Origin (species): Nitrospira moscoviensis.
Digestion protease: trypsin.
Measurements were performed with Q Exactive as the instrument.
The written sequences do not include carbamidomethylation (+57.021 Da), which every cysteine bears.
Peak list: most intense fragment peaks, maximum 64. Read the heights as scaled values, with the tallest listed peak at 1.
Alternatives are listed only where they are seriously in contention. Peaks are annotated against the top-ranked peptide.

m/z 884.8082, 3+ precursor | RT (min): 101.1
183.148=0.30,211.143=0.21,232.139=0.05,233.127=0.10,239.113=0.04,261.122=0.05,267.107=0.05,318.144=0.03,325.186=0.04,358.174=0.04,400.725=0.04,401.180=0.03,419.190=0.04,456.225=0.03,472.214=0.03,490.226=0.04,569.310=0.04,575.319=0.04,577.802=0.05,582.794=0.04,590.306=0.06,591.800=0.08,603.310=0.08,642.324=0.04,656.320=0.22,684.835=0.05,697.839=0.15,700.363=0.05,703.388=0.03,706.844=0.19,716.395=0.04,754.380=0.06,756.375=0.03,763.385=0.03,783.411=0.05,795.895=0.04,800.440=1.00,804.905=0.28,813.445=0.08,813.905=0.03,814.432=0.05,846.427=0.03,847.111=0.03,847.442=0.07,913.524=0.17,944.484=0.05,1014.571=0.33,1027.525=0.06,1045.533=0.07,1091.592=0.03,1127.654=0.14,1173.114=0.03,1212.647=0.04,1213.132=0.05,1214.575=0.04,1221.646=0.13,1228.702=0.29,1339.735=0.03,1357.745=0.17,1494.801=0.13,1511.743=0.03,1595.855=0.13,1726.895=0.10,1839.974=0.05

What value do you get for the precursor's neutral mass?
With 1.00728 as the proton mass, (m/z − 1.00728) × 3 = 2651.403 Da.

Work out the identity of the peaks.
a2 (183.148), b2 (211.143), y2 (232.139), internal PY-CO (233.127), internal TH (239.113), internal PY (261.122), internal HE (267.107), internal PYG (318.144), internal PIN (325.186), internal PPY (358.174), y7(2+) (400.725), internal PYGT (419.190), internal PINM (456.225), internal PYGTA (490.226), internal PINMI (569.310), y5 (590.306), internal PYGTAL (603.310), b7 (700.363), y6 (703.388), b14-H2O(2+) (754.380), b14(2+) (763.385), y7-NH3 (783.411), y7 (800.440), b8 (813.445), y23(3+) (847.111), y23(3+) 13C (847.442), y8 (913.524), y9 (1014.571), y20(2+) (1091.592), y10 (1127.654), y21(2+) (1173.114), y22-H2O(2+) (1212.647), y22-NH3(2+) (1213.132), y22(2+) (1221.646), y11 (1228.702), y12-H2O (1339.735), y12 (1357.745), y13 (1494.801), y14 (1595.855), y15 (1726.895), y16 (1839.974)

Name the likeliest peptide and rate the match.
IPPYGTALLMTHETLTIPINMIGR
P(correct): 99%